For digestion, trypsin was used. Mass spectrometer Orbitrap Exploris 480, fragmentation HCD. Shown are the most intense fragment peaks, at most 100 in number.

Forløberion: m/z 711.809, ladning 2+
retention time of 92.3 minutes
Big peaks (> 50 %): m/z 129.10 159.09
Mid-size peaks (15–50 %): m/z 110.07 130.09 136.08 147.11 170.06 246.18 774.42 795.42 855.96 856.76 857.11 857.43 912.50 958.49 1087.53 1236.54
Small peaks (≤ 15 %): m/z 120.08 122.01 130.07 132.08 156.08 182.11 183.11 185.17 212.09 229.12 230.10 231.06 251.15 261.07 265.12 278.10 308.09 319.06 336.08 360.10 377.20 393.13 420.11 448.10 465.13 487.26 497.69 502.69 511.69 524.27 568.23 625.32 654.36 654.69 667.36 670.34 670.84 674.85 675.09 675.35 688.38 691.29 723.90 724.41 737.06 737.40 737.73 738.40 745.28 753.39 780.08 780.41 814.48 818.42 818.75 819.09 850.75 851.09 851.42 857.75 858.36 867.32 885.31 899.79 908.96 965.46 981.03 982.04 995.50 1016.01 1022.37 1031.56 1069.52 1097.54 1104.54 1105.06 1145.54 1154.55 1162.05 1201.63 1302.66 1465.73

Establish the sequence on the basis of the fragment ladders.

Charge 2+ and m/z 711.809 put the neutral mass of the precursor at 1421.603 Da.

In the y series, reading runs from the C-terminus and begins at water plus a proton (19.018):
y1 147.11: +128.09 = K
y3 377.20: +230.09 = a gap that could be E + T, or M + V
y4 524.27: +147.07 = F
y5 625.32: +101.05 = T
y6 738.40: +113.08 = L/I
y7 795.42: +57.02 = G
y8 958.49: +163.07 = Y
y9 1087.53: +129.04 = E
y10 1236.54: +149.01 = C(+45.99)
Mass difference, last y ion to MH+: 186.07 = W

For the b series, read from the N-terminus and start from a proton (1.007):
b2 336.08: +335.07 = a gap that could be C(+45.99) + W
b3 465.13: +129.05 = E

So far the sequence reads WC(+45.99)EYGLTF<230.09>K, with masses in place of the unread parts. Leu and Ile weigh the same, so both are written L.

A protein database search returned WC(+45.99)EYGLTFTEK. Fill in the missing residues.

230.09 = TE (calculated 230.090)
Whole peptide: calculated 1421.600 Da, measured 1421.603.

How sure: 0.99
Identified fragments: 120.08 -> immonium F | 129.10 -> y1-H2O | 130.09 -> y1-NH3 | 136.08 -> immonium Y | 147.11 -> y1 | 159.09 -> immonium W | 308.09 -> a2 | 336.08 -> b2 | 377.20 -> y3 | 465.13 -> b3 | 524.27 -> y4 | 625.32 -> y5 | 738.40 -> y6 | 795.42 -> y7 | 958.49 -> y8 | 1069.52 -> y9-H2O | 1087.53 -> y9 | 1236.54 -> y10